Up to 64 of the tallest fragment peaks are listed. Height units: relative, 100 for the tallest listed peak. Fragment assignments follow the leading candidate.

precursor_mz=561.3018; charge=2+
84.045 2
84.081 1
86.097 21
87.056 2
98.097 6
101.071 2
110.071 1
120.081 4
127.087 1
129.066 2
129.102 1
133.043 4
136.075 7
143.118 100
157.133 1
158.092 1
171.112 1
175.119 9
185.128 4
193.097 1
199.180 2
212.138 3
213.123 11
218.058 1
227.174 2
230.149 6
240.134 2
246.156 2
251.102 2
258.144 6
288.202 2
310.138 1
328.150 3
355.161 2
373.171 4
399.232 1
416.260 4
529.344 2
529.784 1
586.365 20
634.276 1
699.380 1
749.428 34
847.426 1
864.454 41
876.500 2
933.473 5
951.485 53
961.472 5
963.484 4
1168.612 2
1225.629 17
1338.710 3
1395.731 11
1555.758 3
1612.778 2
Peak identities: 175.119 is y1 | 288.202 is y2 | 416.260 is y3 | 529.344 is y4 | 586.365 is y5 | 749.428 is y6 | 864.454 is y7 | 951.485 is y8 | 171.112 is b1 | 258.144 is b2 | 373.171 is b3 | 158.092 is y1-NH3 | 399.232 is y3-NH3 | 847.426 is y7-NH3 | 933.473 is y8-H2O | 240.134 is b2-H2O | 355.161 is b3-H2O | 143.118 is a1 | 230.149 is a2 | 84.045 is Q-NH3 immonium | 86.097 is L/I immonium | 101.071 is Q immonium | 136.075 is Y immonium
Likeliest peptide: [+57.0215]-LSDYGLQLR
Match confidence: leaning, 80%
Alternative assignments: other (doubtful, 20%)
Measured neutral mass: 1120.589 Da

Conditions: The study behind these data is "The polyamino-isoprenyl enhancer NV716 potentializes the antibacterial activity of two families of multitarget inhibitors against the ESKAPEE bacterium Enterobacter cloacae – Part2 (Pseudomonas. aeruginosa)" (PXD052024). Sample species: Pseudomonas aeruginosa BWHPSA046. The sample: strain: PAO1; material: total cell lysate; extract: streptavidin enrichment of desthiobiotin-clicked proteins. Enzyme: trypsin. MS instrument: Q Exactive Plus. Fragment peaks have been charge-reduced to 1+ wherever their charge could be determined.